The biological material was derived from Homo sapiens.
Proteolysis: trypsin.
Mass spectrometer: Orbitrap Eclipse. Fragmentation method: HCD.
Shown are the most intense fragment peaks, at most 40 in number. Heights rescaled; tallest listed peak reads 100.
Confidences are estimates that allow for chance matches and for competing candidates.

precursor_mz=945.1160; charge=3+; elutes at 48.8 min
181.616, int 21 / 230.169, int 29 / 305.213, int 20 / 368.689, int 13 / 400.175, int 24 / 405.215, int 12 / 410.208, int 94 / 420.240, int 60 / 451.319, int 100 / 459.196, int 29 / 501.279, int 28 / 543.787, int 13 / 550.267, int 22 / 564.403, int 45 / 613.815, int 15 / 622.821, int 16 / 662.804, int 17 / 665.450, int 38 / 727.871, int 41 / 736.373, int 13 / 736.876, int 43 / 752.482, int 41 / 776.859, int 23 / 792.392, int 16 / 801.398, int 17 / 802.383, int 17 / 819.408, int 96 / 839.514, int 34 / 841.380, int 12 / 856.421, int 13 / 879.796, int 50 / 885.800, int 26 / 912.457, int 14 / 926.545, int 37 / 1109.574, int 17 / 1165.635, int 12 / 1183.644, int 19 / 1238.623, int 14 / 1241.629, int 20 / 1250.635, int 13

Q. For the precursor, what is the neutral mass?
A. (m/z − 1.00728) × 3 = 2832.326 Da.

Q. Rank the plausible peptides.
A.
* [TMTpro]-DC[Carbamidomethyl]RT[Phospho]PLGAS[Phospho]LDEQSSSTLK[TMTpro]: secure, 99%

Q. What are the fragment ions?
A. 305.213 whole tag, 368.689 b3++, 410.208 b4-H3PO4++, 420.240 b1, 451.319 y1, 459.196 b4++, 543.787 b7-H3PO4++, 564.403 y2, 662.804 b9-H3PO4++, 665.450 y3, 736.373 b3, 752.482 y4, 776.859 b11-H3PO4++, 819.408 b4-H3PO4, 839.514 y5, 841.380 b12-H3PO4++, 912.457 precursor-H3PO4+++, 926.545 y6, 1165.635 y8-H2O, 1183.644 y8

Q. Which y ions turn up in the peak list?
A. y1, y2, y3, y4, y5, y6 and y8.

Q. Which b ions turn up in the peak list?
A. b1, b3 and b4.

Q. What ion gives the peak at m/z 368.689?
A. That's b3++ at m/z 368.689, in other words the first 3 residues (DCR), charge 2+.